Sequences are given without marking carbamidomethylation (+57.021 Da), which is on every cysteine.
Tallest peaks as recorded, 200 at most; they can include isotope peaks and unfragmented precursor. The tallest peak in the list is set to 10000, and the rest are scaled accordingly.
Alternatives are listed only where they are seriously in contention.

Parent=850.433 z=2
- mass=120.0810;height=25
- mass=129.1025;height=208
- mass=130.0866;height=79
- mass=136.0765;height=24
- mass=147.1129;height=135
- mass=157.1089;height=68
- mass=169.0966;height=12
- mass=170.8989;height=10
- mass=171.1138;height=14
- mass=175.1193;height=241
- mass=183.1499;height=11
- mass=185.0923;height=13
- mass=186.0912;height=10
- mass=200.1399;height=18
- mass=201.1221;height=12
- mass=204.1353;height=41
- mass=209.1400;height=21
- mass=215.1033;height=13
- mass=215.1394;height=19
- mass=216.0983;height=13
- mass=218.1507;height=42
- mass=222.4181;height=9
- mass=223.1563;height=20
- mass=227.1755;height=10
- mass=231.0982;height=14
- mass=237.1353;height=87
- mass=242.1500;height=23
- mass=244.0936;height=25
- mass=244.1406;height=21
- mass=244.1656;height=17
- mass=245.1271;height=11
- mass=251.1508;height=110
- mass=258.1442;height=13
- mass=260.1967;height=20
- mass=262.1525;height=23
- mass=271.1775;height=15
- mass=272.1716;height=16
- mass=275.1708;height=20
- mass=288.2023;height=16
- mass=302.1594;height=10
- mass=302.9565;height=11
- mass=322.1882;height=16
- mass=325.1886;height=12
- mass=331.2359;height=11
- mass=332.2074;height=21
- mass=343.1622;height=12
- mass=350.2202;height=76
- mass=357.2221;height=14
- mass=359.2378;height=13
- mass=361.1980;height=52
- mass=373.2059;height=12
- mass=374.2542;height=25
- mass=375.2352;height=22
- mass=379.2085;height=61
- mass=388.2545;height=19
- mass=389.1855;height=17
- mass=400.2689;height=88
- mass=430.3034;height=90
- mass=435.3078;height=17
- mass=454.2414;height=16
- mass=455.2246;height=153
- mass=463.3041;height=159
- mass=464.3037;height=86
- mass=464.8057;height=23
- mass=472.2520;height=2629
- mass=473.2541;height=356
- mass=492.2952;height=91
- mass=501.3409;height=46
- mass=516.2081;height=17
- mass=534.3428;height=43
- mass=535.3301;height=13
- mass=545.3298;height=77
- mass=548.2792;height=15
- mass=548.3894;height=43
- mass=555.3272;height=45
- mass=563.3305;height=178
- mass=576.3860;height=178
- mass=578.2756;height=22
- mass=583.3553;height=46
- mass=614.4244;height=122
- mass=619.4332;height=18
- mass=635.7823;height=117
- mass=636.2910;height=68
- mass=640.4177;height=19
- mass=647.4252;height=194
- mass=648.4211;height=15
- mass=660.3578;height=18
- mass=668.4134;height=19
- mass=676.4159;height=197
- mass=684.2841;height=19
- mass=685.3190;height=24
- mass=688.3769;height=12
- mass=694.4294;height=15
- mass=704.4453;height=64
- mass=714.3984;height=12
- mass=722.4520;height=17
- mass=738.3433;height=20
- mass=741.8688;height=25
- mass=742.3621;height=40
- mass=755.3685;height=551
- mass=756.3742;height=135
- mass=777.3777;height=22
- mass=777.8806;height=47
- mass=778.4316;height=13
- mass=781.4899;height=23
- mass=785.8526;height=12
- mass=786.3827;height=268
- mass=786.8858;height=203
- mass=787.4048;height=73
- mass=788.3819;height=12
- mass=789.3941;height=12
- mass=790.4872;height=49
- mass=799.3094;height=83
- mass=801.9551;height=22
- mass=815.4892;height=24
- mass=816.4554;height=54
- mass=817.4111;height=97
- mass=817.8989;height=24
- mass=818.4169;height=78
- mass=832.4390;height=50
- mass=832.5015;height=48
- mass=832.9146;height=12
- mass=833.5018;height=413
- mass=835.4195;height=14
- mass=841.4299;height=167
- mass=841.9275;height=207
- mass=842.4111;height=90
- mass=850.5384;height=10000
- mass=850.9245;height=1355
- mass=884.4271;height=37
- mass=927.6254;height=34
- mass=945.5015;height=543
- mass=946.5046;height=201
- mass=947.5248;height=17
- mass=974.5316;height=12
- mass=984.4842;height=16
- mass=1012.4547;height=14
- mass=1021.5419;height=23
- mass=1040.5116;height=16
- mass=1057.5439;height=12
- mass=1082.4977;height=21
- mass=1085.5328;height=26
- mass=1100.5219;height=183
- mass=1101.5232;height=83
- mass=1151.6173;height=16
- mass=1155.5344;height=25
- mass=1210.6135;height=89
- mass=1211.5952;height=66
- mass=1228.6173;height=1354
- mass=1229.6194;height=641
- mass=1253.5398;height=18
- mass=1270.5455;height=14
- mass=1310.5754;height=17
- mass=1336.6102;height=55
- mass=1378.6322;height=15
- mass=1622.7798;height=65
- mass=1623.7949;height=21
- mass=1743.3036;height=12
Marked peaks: 147.1129 = y1, 218.1507 = y2, 331.2359 = y3, 430.3034 = y4, 545.3298 = y5, 660.3578 = y6, 816.4554 = y7, 945.5015 = y8, 1228.6173 = y11, 244.1406 = b2, 357.2221 = b3, 472.2520 = b4, 755.3685 = b7, 1040.5116 = b9, 1155.5344 = b10, 578.2756 = b10++, 635.7823 = b11++, 685.3190 = b12++, 741.8688 = b13++, 777.3777 = b14++, 129.1025 = y1-H2O, 130.0866 = y1-NH3, 200.1399 = y2-H2O, 201.1221 = y2-NH3, 1210.6135 = y11-H2O, 1211.5952 = y11-NH3, 454.2414 = b4-H2O, 455.2246 = b4-NH3, 738.3433 = b7-NH3, 1253.5398 = b11-NH3, 841.4299 = parent-H2O++, 841.9275 = parent-NH3++, 169.0966 = internal PA, 215.1033 = internal DV, 516.2081 = internal DERD, 473.2541 = b4 M+1, 756.3742 = b7 M+1, 946.5046 = y8 M+1, 1229.6194 = y11 M+1
Likeliest peptide: RSLDPADERDDVLAK, secure, 99%
PTMs: none | Formula: C70H118N22O27 | Theoretical neutral mass: 1698.8537 Da | Bonds covered: 11 of 14 | Source protein: Transcriptional repressor p66-beta (GATAD2B, Q8WXI9) | Organism: Homo sapiens | Measured neutral mass: 1698.851 Da | Stretches of unproven order: R1-S2, P5-D7

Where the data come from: Species of origin: Homo sapiens. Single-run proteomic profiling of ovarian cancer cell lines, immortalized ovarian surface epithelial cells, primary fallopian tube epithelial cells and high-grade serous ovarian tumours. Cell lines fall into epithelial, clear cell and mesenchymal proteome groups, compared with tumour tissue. Sample details: material: cell line; strain: OVCAR5. The protein sample was treated with trypsin for digestion. Precursor fragmentation: HCD.